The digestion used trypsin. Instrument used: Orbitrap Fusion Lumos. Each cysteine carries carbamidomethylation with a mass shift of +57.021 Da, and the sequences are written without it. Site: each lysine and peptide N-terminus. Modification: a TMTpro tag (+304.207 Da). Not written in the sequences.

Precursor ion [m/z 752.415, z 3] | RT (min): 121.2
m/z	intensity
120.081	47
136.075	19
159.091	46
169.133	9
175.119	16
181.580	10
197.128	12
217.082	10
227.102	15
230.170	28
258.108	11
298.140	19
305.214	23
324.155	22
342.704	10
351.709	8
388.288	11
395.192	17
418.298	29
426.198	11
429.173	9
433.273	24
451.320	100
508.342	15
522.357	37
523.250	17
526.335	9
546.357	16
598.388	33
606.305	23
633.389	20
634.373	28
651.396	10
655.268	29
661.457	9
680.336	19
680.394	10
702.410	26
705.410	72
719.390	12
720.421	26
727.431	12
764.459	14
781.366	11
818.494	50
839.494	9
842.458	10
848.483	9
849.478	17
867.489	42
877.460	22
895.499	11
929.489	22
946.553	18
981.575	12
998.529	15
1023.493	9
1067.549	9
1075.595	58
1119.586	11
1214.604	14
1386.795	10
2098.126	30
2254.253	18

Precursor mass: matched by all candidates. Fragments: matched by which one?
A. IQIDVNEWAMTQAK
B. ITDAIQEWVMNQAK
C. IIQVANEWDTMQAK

ITDAIQEWVMNQAK, labeled B. Compare the matched b and y ions: 4 for A, 10 for B and 3 for C.

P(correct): 0.99
Peaks accounted for: 451.320: y1, 705.410: b4, 1075.595: b7, 818.494: b5, 159.091: immonium W, 522.357: y2, 418.298: b1, 634.373: b3, 305.214: whole tag, 633.389: y3-NH3, 946.553: b6, 764.459: y4, 895.499: y5